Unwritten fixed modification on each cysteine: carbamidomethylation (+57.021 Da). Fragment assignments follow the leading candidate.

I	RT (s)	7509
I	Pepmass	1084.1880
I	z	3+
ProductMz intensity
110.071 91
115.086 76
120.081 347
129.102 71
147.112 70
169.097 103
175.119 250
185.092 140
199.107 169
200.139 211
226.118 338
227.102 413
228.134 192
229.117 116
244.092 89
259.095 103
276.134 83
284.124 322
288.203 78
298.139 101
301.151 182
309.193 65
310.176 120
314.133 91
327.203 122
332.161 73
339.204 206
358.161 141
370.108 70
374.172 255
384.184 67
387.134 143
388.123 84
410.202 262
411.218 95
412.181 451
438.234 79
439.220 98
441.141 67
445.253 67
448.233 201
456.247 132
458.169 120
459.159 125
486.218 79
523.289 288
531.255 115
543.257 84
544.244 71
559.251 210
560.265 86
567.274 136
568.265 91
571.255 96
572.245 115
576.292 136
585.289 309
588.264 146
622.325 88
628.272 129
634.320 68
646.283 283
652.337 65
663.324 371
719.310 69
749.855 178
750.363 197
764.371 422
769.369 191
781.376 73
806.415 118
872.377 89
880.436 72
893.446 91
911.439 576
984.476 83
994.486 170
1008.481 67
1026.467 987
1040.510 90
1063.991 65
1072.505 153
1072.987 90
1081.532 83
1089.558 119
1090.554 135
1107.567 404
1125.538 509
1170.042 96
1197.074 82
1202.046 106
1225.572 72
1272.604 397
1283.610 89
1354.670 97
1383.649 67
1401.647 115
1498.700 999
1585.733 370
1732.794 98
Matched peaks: 175.119 [y1 +R] | 288.203 [y2 +L] | 448.233 [y3 +C] | 576.292 [y4 +Q] | 663.324 [y5 +S] | 764.371 [y6 +T] | 911.439 [y7 +F] | 1026.467 [y8 +D] | 1125.538 [y9 +V] | 1272.604 [y10 +F] | 1401.647 [y11 +E] | 1498.700 [y12 +P] | 749.855 [y12^2+] | 1585.733 [y13 +S] | 1732.794 [y14 +F] | 1008.481 [y26^3+] | 228.134 [b2 +QV] | 327.203 [b3 +V] | 456.247 [b4 +E] | 585.289 [b5 +E] | 769.369 [b7 +PS] | 994.486 [b9 +PQ] | 1107.567 [b10 +L] | 374.172 [y6-NH3^2+] | 309.193 [b3-H2O] | 310.176 [b3-NH3] | 438.234 [b4-H2O] | 439.220 [b4-NH3] | 567.274 [b5-H2O] | 568.265 [b5-NH3] | 1089.558 [b10-H2O] | 200.139 [a2] | 169.097 [int. PA] | 185.092 [int. PS] | 199.107 [int. EP-CO] | 226.118 [int. PQ] | 227.102 [int. EP] | 229.117 [int. VE] | 244.092 [int. DQ] | 259.095 [int. EE] | 276.134 [int. QF] | 284.124 [int. PAD] | 314.133 [int. EPS] | 332.161 [int. FSP] | 339.204 [int. PQL] | 358.161 [int. VEE] | 410.202 [int. PSPQ] | 412.181 [int. PADQ] | 523.289 [int. PSPQL] | 559.251 [int. PADQF] | 588.264 [int. PEFVD] | 646.283 [int. PADQFS] | 120.081 [immonium F] | 750.363 [y12^2+ isotope] | 1090.554 [b10-H2O isotope]
Ranked matches:
- QVVEEPSPQLPADQFSPEFVDFTSQCLR (confident)
Mass error: +4.1 ppm
Explained intensity: 76%
Bond coverage: 21 of 27
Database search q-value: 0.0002
Protein's organism: Mus musculus
Observed mass: 3249.542 Da
Residues whose order the peaks leave open: Q1-V2, P6-S7, P8-Q9, P11-Q14

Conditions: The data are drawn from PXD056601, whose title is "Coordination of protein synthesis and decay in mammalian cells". The analysed material came from Mus musculus. Digestion protease: trypsin. The mass spectrometer used was Orbitrap Exploris 480, with HCD as the fragmentation method.